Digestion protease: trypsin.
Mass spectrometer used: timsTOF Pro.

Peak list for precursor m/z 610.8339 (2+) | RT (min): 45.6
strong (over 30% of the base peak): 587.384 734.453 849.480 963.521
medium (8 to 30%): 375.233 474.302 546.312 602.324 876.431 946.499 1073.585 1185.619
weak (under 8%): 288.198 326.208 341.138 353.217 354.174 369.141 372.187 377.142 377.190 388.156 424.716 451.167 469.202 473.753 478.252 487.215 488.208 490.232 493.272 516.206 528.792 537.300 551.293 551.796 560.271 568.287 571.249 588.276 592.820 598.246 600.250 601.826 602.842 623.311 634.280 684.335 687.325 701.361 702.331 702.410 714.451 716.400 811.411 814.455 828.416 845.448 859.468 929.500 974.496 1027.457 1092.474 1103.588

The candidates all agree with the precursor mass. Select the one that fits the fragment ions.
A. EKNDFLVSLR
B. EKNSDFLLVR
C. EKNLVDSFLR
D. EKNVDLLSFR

EKNDFLVSLR (A). Tally of matched b and y ions: 11 for A, 4 for B, 5 for C and 4 for D.

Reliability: confident
Annotated peaks:
963.521 y8
734.453 y6
849.480 y7
587.384 y5
474.302 y4
375.233 y3
946.499 y8-NH3
602.324 parent-NH3++
546.312 y9++
601.826 parent-H2O++
354.174 b3-H2O
372.187 b3
634.280 b5
469.202 b4-H2O
490.232 internal-NDFL
377.142 internal-NDF
288.198 y2
487.215 b4
473.753 y8-NH3++
828.416 b7-H2O